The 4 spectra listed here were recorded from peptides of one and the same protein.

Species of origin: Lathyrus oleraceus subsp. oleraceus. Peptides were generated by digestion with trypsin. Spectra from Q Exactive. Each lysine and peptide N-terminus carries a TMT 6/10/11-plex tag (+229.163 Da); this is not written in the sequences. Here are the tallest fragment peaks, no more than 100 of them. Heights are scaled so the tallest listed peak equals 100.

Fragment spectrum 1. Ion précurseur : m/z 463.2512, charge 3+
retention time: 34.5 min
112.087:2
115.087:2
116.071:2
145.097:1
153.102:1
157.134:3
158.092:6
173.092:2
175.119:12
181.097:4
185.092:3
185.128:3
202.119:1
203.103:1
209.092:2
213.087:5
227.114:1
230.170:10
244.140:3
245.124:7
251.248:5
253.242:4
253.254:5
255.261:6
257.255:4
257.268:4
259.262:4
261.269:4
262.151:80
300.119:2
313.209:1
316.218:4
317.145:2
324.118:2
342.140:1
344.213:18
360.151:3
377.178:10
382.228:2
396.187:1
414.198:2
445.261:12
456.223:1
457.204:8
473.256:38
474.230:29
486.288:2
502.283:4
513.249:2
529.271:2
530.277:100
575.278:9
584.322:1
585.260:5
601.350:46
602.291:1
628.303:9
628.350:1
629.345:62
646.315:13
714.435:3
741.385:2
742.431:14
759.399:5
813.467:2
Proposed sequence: NEGVLATPDSR (0.99)
Interpreted peaks:
m/z 175.119: y1
m/z 262.151: y2
m/z 377.178: y3
m/z 474.230: y4
m/z 575.278: y5
m/z 646.315: y6
m/z 759.399: y7
m/z 344.213: b1
m/z 473.256: b2
m/z 530.277: b3
m/z 629.345: b4
m/z 742.431: b5
m/z 813.467: b6
m/z 158.092: y1-NH3
m/z 244.140: y2-H2O
m/z 245.124: y2-NH3
m/z 360.151: y3-NH3
m/z 456.223: y4-H2O
m/z 457.204: y4-NH3
m/z 628.303: y6-H2O
m/z 741.385: y7-H2O
m/z 513.249: b3-NH3
m/z 316.218: a1
m/z 445.261: a2
m/z 502.283: a3
m/z 601.350: a4
m/z 714.435: a5
m/z 145.097: int AT-CO
m/z 157.134: int LA-CO
m/z 173.092: int AT
m/z 185.092: int PD-CO
m/z 185.128: int LA
m/z 213.087: int PD
m/z 300.119: int PDS
m/z 112.087: immonium R-NH3
m/z 230.170: whole tag

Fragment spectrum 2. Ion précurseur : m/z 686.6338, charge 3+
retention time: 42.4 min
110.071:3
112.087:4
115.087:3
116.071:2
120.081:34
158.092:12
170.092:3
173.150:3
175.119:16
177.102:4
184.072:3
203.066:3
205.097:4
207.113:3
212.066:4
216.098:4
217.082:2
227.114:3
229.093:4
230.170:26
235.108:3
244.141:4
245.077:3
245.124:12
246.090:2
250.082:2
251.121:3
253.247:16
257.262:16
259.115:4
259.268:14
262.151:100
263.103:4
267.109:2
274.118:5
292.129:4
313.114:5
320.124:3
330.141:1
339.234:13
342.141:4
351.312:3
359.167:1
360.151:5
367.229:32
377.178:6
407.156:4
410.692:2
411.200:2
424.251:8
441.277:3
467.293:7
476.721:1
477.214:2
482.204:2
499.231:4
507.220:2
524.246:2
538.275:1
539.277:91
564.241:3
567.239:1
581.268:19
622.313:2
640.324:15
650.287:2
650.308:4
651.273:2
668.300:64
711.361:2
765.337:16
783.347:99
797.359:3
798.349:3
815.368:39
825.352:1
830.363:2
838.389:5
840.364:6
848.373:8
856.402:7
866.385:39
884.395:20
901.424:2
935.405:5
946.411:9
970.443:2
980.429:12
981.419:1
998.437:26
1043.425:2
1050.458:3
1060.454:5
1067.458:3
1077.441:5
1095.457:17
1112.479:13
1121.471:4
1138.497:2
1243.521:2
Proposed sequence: HGDEDTNNMFSGFDSR (0.99)
Interpreted peaks:
m/z 175.119: y1
m/z 262.151: y2
m/z 377.178: y3
m/z 524.246: y4
m/z 581.268: y5
m/z 668.300: y6
m/z 815.368: y7
m/z 946.411: y8
m/z 1060.454: y9
m/z 367.229: b1
m/z 424.251: b2
m/z 539.277: b3
m/z 783.347: b5
m/z 884.395: b6
m/z 998.437: b7
m/z 1112.479: b8
m/z 1243.521: b9
m/z 158.092: y1-NH3
m/z 244.141: y2-H2O
m/z 245.124: y2-NH3
m/z 359.167: y3-H2O
m/z 360.151: y3-NH3
m/z 507.220: y4-NH3
m/z 564.241: y5-NH3
m/z 650.287: y6-H2O
m/z 651.273: y6-NH3
m/z 797.359: y7-H2O
m/z 798.349: y7-NH3
m/z 1043.425: y9-NH3
m/z 650.308: b4-H2O
m/z 765.337: b5-H2O
m/z 866.385: b6-H2O
m/z 980.429: b7-H2O
m/z 981.419: b7-NH3
m/z 1095.457: b8-NH3
m/z 339.234: a1
m/z 856.402: a6
m/z 970.443: a7
m/z 177.102: int GF-CO
m/z 203.066: int DS
m/z 205.097: int GF
m/z 207.113: int FS-CO
m/z 216.098: int TN
m/z 217.082: int DT
m/z 229.093: int NN
m/z 235.108: int FS
m/z 245.077: int DE
m/z 246.090: int NM
m/z 263.103: int FD
m/z 274.118: int FSG-H2O
m/z 292.129: int FSG
m/z 320.124: int GFD
m/z 330.141: int TNN
m/z 407.156: int SGFD
m/z 110.071: immonium H
m/z 112.087: immonium R-NH3
m/z 120.081: immonium F
m/z 230.170: whole tag

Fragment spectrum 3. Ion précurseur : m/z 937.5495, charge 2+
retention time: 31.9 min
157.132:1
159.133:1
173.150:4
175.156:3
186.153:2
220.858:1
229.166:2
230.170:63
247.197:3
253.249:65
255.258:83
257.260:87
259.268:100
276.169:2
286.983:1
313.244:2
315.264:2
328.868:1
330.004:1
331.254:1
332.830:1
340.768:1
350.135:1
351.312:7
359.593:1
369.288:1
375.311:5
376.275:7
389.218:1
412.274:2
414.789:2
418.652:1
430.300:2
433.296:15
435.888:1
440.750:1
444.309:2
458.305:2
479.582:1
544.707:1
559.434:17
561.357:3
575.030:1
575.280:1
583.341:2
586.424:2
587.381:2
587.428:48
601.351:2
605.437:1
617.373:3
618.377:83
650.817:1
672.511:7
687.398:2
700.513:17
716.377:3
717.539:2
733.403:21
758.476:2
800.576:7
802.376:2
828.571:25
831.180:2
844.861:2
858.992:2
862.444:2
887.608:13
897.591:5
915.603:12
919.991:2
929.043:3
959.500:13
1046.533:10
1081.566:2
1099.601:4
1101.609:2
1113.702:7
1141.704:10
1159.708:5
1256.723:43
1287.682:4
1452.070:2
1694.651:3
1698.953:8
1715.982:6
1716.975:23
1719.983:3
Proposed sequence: KLQSPEDGQGK (0.99)
Interpreted peaks:
m/z 376.275: y1
m/z 433.296: y2
m/z 561.357: y3
m/z 618.377: y4
m/z 733.403: y5
m/z 862.444: y6
m/z 959.500: y7
m/z 1046.533: y8
m/z 1287.682: y10
m/z 587.428: b1
m/z 700.513: b2
m/z 828.571: b3
m/z 915.603: b4
m/z 1141.704: b6
m/z 1256.723: b7
m/z 601.351: y4-NH3
m/z 716.377: y5-NH3
m/z 897.591: b4-H2O
m/z 559.434: a1
m/z 672.511: a2
m/z 800.576: a3
m/z 887.608: a4
m/z 1113.702: a6
m/z 929.043: precursor-NH3^2
m/z 230.170: whole tag

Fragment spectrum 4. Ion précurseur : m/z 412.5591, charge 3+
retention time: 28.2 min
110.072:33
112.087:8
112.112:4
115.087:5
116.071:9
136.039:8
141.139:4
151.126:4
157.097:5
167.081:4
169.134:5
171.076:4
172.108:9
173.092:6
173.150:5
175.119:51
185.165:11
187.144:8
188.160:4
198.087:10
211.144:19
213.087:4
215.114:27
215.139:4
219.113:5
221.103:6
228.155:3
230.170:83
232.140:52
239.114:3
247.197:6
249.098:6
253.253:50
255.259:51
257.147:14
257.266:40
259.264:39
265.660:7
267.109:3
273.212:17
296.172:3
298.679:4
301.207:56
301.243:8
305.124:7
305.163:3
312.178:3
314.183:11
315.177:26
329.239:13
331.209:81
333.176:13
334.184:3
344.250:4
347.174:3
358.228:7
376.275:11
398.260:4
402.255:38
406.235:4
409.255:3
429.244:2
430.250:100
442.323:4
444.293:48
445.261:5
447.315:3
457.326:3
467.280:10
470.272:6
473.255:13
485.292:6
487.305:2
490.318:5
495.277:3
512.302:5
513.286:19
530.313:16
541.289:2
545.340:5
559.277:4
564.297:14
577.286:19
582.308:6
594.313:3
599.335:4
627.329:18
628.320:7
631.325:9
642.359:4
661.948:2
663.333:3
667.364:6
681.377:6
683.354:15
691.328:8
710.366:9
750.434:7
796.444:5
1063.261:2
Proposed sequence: AEM[Oxidation]NTLVGR (0.99)
Interpreted peaks:
m/z 175.119: y1
m/z 232.140: y2
m/z 331.209: y3
m/z 444.293: y4
m/z 545.340: y5
m/z 301.207: b1
m/z 430.250: b2
m/z 577.286: b3
m/z 691.328: b4
m/z 215.114: y2-NH3
m/z 314.183: y3-NH3
m/z 642.359: y6-NH3
m/z 513.286: b3-CH4SO
m/z 559.277: b3-H2O
m/z 627.329: b4-CH4SO
m/z 273.212: a1
m/z 402.255: a2
m/z 663.333: a4
m/z 112.087: immonium R-NH3
m/z 230.170: whole tag

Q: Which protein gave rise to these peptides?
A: Cupin type-1 domain-containing protein (KIW84_032049, A0A9D4XTC5, Pisum sativum).

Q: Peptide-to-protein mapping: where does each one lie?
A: HGDEDTNNMFSGFDSR (206-221), KLQSPEDGQGK (236-246), AEMNTLVGR (508-516), NEGVLATPDSR (547-557).

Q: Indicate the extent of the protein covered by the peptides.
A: Together they cover 47 out of 566 residues (8%).